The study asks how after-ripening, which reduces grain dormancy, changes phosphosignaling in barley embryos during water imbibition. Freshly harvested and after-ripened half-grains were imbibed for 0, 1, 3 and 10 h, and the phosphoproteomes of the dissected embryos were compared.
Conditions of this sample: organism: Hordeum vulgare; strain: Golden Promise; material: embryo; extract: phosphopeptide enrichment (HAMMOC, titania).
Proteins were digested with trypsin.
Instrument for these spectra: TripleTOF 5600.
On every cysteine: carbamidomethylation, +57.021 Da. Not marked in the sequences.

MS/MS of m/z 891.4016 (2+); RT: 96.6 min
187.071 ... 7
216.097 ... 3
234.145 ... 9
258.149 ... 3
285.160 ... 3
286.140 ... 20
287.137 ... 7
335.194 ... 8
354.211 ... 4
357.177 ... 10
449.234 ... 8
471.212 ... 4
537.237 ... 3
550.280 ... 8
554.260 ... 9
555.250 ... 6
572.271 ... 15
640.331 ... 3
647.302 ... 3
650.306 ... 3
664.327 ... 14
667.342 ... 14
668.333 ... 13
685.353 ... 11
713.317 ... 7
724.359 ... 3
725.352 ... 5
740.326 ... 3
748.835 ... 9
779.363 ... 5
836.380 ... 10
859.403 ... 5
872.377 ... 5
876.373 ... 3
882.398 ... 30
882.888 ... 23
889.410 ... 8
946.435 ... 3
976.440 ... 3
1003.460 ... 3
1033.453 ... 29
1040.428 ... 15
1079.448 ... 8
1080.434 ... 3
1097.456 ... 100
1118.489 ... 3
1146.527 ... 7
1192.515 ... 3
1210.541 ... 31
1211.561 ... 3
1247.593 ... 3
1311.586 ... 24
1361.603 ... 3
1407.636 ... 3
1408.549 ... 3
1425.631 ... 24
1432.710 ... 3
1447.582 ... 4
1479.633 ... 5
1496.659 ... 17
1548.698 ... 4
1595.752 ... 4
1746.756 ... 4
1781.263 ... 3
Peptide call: DAVANTLGM(+15.99)GGDNTNTSK
Est. probability: 0.99
Chemical formula: C69H116N22O31S
Bond coverage: 15 of 17
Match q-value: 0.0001
Measured neutral mass: 1780.789 Da
Peaks accounted for:
1097.456,y11+
1210.541,y12+
882.398,parent-H2O++
1033.453,y11-CH4SO+
1425.631,y14+
1311.586,y13+
882.888,parent-NH3++
286.140,b3+
1496.659,y15+
1040.428,y10+
572.271,b6+
667.342,b7-H2O+
664.327,y6+
668.333,b7-NH3+
685.353,b7+
357.177,b4+
836.380,y8+
554.260,b6-H2O+
748.835,y15++
234.145,y2+
889.410,b9+
449.234,y4+
550.280,y5+
1079.448,y11-H2O+
335.194,y3+
287.137,internal-ANT
187.071,b2+
713.317,y14++
555.250,b6-NH3+
725.352,b8-NH3+
1479.633,y15-NH3+
872.377,b9-NH3+
779.363,y7+
859.403,parent-CH4SO++
1595.752,y16+
471.212,b5+
1247.593,y13-CH4SO+
740.326,y15-NH3++
1407.636,y14-H2O+
216.097,internal-NT
976.440,y10-CH4SO+
724.359,b8-H2O+
647.302,y6-NH3+
1118.489,b12+
876.373,y9-NH3+
258.149,a3+
1080.434,y11-NH3+
946.435,b10+
1003.460,b11+
1192.515,y12-H2O+